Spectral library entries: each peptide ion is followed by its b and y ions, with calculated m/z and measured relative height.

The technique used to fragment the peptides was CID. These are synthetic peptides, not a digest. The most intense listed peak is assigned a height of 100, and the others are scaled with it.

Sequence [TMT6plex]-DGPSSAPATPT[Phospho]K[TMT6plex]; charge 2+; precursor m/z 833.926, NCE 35
'345.197','57' b1
'376.276','100' y1
'402.219','9' b2
'462.244','2' y6^2+
'497.762','11' y7^2+
'499.271','2' b3
'541.278','8' y8^2+
'557.290','18' y2
'586.303','25' b4
'633.321','20' y10^2+
'654.343','39' y3
'661.831','8' y11^2+
'673.335','29' b5
'744.373','94' b6
'755.390','25' y4
'826.427','18' y5
'841.425','3' b7
'912.462','18' b8
'923.480','41' y6
'994.517','8' y7
'1013.510','90' b9
'1081.549','10' y8
'1110.563','3' b10
'1168.581','5' y9
'1265.634','10' y10
'1291.577','19' b11
'1322.656','34' y11

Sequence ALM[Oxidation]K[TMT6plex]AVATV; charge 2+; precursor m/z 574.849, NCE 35
'219.134','10' y2
'290.171','6' y3
'345.215','2' b4^2+
'380.733','9' b5^2+
'389.239','3' y4
'409.271','4' y6^2+
'430.267','40' b6^2+
'460.277','4' y5
'465.786','44' b7^2+
'482.789','3' y7^2+
'516.310','100' b8^2+
'539.331','3' y8^2+
'689.422','4' b4
'760.459','7' b5
'817.534','3' y6
'859.527','29' b6
'930.564','22' b7

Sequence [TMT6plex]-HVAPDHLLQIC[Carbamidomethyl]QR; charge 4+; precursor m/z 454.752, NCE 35
'175.119','4' y1
'184.118','1' b1^2+
'232.108','2' y3^2+
'233.652','19' b2^2+
'269.171','36' b3^2+
'288.650','3' y4^2+
'296.163','4' b6^3+
'303.178','4' y2
'333.857','27' b7^3+
'352.679','4' y5^2+
'367.229','38' b1
'371.552','8' b8^3+
'375.211','1' b5^2+
'394.873','1' y9^3+
'409.221','8' y6^2+
'414.238','23' b9^3+
'427.224','10' y10^3+
'443.740','37' b6^2+
'463.208','21' y3
'465.763','4' y7^2+
'466.298','15' b2
'483.926','4' y12^3+
'500.282','24' b7^2+
'505.276','5' b11^3+
'534.293','9' y8^2+
'537.335','9' b3
'547.963','3' b12^3+
'556.824','9' b8^2+
'576.292','21' y4
'591.806','1' y9^2+
'620.854','26' b9^2+
'634.387','2' b4
'640.332','100' y10^2+
'675.851','13' y11^2+
'677.396','5' b10^2+
'704.351','27' y5
'725.385','2' y12^2+
'749.414','3' b5
'817.435','7' y6
'930.519','1' y7

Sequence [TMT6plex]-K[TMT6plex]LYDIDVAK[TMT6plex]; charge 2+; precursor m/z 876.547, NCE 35
'376.276','29' y1
'447.313','13' y2
'489.805','6' b4^2+
'546.381','99' y3
'587.428','30' b1
'603.860','16' b6^2+
'653.395','8' b7^2+
'661.408','16' y4
'688.913','7' b8^2+
'700.512','18' b2
'774.492','89' y5
'863.576','15' b3
'889.519','10' y6
'978.602','100' b4
'1052.583','18' y7
'1091.687','12' b5
'1165.667','26' y8
'1206.714','94' b6
'1305.782','19' b7
'1376.819','19' b8

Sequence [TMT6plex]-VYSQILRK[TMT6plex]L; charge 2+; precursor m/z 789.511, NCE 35
'329.239','35' b1
'489.360','23' y2
'492.302','21' b2
'500.347','3' y6^2+
'543.863','3' y7^2+
'545.335','9' b7^2+
'579.334','11' b3
'625.395','11' y8^2+
'645.461','15' y3
'707.393','21' b4
'723.964','100' b8^2+
'758.545','23' y4
'820.477','21' b5
'871.629','12' y5
'933.561','17' b6
'999.688','12' y6
'1086.720','30' y7
'1089.662','20' b7
'1249.783','64' y8

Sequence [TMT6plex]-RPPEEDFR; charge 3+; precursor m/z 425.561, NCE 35
'175.119','3' y1
'322.187','42' y2
'355.213','3' b4^2+
'386.271','1' b1
'437.214','2' y3
'445.206','2' y7^2+
'477.248','100' b6^2+
'550.782','6' b7^2+
'566.257','4' y4